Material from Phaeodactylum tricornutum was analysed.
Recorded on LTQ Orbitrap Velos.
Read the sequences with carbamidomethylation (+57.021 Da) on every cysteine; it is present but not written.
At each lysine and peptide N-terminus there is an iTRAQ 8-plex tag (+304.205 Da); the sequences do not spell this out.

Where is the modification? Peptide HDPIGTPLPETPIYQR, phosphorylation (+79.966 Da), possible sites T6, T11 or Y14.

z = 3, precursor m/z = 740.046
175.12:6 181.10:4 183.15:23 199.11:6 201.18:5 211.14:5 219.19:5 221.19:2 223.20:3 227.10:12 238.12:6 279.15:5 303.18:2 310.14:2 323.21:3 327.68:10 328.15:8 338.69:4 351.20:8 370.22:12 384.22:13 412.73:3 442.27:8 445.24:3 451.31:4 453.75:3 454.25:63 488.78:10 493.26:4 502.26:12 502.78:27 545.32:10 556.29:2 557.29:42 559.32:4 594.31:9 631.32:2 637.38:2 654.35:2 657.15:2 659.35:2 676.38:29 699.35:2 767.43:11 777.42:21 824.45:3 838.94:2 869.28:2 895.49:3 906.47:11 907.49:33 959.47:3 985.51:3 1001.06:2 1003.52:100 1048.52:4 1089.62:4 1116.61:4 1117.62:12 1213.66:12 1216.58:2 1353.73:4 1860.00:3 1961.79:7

Modification at T6 explains y_6 at 777.42, y_8 at 1003.52 and y_10 at 1213.66; modification at T11 does not. Looking at y_5 at 676.38, y_6 at 777.42 and y_8 at 1003.52, the match is with T6, not with Y14. With the modification at T6, the peptide reads HDPIGT[Phospho]PLPETPIYQR.

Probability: 0.99
Labelled peaks: 1003.52 (y_8), 454.25 (b_6-H3PO4++), 557.29 (b_2), 907.49 (b_6-H3PO4), 676.38 (y_5), 502.78 (b_7-H3PO4++), 183.15 (PI-CO internal), 777.42 (y_6), 384.22 (b_4++), 1213.66 (y_10), 502.26 (y_8++), 227.10 (PE internal), 1117.62 (b_8-H3PO4), 906.47 (y_7), 767.43 (b_4), 327.68 (b_3++), 328.15 (PET internal), 442.27 (b_1), 199.11 (TP internal), 175.12 (y_1), 211.14 (PI internal), 279.15 (b_2++), 338.69 (y_5++), 1116.61 (y_9), 1353.73 (y_12-H3PO4), 559.32 (b_8-H3PO4++), 493.26 (y_8-H2O++), 181.10 (TP-H2O internal), 824.45 (b_5), 412.73 (b_5++), 985.51 (y_8-H2O), 310.14 (PET-H2O internal), 654.35 (b_3), 303.18 (y_2), 659.35 (y_5-NH3)